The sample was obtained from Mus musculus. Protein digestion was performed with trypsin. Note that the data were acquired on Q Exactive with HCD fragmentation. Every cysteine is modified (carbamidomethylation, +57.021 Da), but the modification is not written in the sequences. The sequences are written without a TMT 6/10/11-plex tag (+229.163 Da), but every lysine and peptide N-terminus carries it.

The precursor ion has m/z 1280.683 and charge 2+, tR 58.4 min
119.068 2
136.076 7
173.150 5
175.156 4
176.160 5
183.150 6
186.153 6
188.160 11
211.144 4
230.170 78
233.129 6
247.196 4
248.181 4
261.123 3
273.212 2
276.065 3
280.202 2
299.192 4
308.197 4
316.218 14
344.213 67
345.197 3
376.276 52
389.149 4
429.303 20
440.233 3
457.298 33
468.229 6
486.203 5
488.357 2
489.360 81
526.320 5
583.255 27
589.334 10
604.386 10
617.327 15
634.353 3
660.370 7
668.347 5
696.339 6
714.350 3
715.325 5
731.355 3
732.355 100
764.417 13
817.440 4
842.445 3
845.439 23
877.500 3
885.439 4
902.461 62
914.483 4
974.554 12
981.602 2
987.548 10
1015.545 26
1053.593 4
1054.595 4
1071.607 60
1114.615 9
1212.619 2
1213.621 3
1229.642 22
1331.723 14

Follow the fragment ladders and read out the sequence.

The precursor appears at m/z 1280.683 with charge 2+; its neutral mass is 2559.351 Da.

y ions: C-terminus first, starting mass water plus a proton (19.018):
y1 376.276: +357.258 = K(+229.16)
y2 489.360: +113.084 = L/I
y3 604.386: +115.026 = D
y4 764.417: +160.031 = C(+57.02)
y5 877.500: +113.083 = L/I
y6 974.554: +97.054 = P
y7 1071.607: +97.053 = P
y9 1331.723: +260.116 = a mass that would fit L/I + M(+15.99), or P + Y
Delta mass, final y ion to intact peptide (MH+): 1228.64 = residues left unassigned

The b series goes from the N-terminus, and its starting value is a proton (1.007):
b1 344.213: +343.206 = N with the terminal +229.16
b2 457.298: +113.085 = L/I
b3 617.327: +160.029 = C(+57.02)
b4 732.355: +115.028 = D
b5 845.439: +113.084 = L/I
b6 902.461: +57.022 = G
b7 1015.545: +113.084 = L/I
b8 1114.615: +99.070 = V
b9 1229.642: +115.027 = D

Sequence with mass gaps: NLCDLGLVD(260.116 Da)PPLCDLK. Mass does not tell L from I, so L stands for either.

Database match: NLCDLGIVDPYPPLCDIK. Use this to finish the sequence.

The gap of 260.116 is PY, calculated 260.116.
Peptide mass: 2559.348 Da (calculated).

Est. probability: 99%
Assignments:
136.076 immonium Y
183.150 int PL-CO
211.144 int PL
230.170 tag ion
233.129 int PY-CO
261.123 int PY
276.065 int CD
308.197 int PPL
316.218 a1
344.213 b1
376.276 y1
389.149 int LCD
429.303 a2
457.298 b2
468.229 int PPLC
486.203 int PLCD
489.360 y2
583.255 int PPLCD
589.334 a3
604.386 y3
617.327 b3
696.339 int PPLCDI
714.350 b4-H2O
715.325 b4-NH3
732.355 b4
764.417 y4
817.440 a5
845.439 b5
877.500 y5
885.439 b6-NH3
902.461 b6
974.554 y6
987.548 a7
1015.545 b7
1053.593 y7-H2O
1054.595 y7-H2O iso1
1071.607 y7
1114.615 b8
1212.619 b9-NH3
1213.621 b9-NH3 iso1
1229.642 b9
1331.723 y9